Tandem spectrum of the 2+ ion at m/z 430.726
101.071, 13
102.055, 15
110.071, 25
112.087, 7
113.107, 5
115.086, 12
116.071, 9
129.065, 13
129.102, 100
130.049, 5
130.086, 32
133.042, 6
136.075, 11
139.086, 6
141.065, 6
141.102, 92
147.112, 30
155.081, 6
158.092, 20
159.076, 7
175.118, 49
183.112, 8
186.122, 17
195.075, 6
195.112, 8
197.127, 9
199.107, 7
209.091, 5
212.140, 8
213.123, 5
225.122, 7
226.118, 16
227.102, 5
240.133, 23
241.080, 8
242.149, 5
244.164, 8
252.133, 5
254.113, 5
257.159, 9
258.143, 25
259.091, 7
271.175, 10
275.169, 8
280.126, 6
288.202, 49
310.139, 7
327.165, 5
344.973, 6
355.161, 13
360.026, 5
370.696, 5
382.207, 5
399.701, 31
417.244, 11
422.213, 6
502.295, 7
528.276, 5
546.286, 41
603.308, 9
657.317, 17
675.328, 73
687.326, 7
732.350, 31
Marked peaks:
y1: 175.12
y2: 288.20
y3: 417.24
y4: 546.29
y5: 675.33
y6: 732.35
b2: 186.12
y1-NH3: 158.09
y2-NH3: 271.18
y4-H2O: 528.28
y5-H2O: 657.32
precursor-NH3^2: 422.21
imm E: 102.06
imm R-NH3: 112.09
Candidates, best first: {"KGEEELR": "99%"}
Calculated monoisotopic mass: 859.4399 Da; Share of listed intensity explained: 34%; Backbone bonds with an ion: 6 of 6; Protein: Serine/arginine repetitive matrix protein 2 (Srrm2, Q8BTI8); Protein positions: 37-43; Measured neutral mass: 859.437 Da; Residues whose order the peaks leave open: none

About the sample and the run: Digest: trypsin. For these measurements the instrument was Q Exactive HF and fragmentation was done by HCD.